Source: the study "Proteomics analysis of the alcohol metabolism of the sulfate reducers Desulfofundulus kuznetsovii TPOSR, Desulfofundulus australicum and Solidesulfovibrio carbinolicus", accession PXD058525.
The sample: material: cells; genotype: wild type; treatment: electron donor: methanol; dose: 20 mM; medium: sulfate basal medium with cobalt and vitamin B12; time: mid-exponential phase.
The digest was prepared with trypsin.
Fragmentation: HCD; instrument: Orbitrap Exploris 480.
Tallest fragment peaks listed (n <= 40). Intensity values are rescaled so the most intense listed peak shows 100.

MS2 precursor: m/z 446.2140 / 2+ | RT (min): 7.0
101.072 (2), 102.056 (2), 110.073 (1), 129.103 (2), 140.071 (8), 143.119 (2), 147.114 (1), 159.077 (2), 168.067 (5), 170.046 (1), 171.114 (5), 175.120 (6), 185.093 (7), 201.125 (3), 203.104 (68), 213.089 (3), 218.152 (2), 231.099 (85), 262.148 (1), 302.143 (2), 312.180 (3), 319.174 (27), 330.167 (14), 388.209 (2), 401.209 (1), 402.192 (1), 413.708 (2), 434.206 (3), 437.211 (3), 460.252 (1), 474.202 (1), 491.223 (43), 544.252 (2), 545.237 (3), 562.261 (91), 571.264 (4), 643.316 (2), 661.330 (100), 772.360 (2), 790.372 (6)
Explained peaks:
  102.056 Imm-E
  143.119 int VA-28
  171.114 int VA
  175.120 y1
  203.104 a2
  213.089 b2-18
  231.099 b2
  319.174 y3
  330.167 b3
  401.209 b4
  434.206 y4
  437.211 prec-18(2+)
  474.202 y5-17
  491.223 y5
  544.252 y6-18
  545.237 y6-17
  562.261 y6
  643.316 y7-18
  661.330 y7
  772.360 y8-18
  790.372 y8
Suggested sequence: TEVAGDGSR
ID confidence: very high, 99%
Modifications: none | Molecular formula: C34H58N12O16 | Monoisotopic mass: 890.4094 Da | Precursor mass error: +4.6 ppm | Intensity explained: 90% | Backbone bonds with an ion: 7 of 8 | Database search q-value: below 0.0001 | From protein: Rho termination protein (C3Y92_02105, A0A4P6HXV5) | Position in protein: 83-91 | Observed mass: 890.413 Da | Order taken from the database: G7-S8